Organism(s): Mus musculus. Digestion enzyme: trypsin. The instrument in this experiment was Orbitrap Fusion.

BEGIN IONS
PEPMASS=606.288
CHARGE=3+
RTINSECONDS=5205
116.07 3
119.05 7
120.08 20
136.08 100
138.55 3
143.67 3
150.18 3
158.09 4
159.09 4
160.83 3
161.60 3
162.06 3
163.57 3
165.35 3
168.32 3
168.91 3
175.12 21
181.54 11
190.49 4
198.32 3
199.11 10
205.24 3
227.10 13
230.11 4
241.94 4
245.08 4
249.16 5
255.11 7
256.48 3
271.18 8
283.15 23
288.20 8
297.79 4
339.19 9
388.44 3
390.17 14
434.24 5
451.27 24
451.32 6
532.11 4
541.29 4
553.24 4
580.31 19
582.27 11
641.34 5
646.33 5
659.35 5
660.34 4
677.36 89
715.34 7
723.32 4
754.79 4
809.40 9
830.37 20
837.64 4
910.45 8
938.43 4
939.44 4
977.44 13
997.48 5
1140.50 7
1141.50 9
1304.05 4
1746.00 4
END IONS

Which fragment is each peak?
175.12 → y1+
288.20 → y2+
451.27 → y3+
580.31 → y4+
677.36 → y5+
339.19 → y5++
582.27 → b4+
809.40 → b6+
938.43 → b7+
1140.50 → b9+
158.09 → y1-NH3+
271.18 → y2-NH3+
434.24 → y3-NH3+
659.35 → y5-H2O+
660.34 → y5-NH3+
283.15 → a2+
910.45 → a7+
199.11 → internal-PE-CO
227.10 → internal-PE
390.17 → internal-PEY
120.08 → F immonium
136.08 → Y immonium
939.44 → b7+ iso1
1141.50 → b9+ iso1

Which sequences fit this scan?
- YFDRINESDPEYLR, probability 99%